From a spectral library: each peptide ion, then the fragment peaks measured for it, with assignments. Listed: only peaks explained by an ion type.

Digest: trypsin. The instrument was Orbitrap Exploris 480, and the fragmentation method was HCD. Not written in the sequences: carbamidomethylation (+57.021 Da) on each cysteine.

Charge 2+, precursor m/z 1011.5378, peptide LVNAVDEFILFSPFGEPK
185.165 65 a2, 213.160 58 b2, 244.166 79 y2, 285.157 63 internal-VNA, 327.202 79 b3, 398.240 85 b4, 674.350 95 y6, 761.379 100 y7, 908.448 71 y8, 1021.532 94 y9,
1134.623 45 y10, 1525.759 69 y13
Estimated confidence: high

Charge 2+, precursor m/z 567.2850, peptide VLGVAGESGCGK
129.102 55 y1-H2O, 147.113 23 y1, 185.165 100 a2, 213.160 46 b2, 270.181 56 b3, 508.219 30 y5, 694.281 51 y7, 765.320 85 y8, 921.409 93 y10
Estimated confidence: very high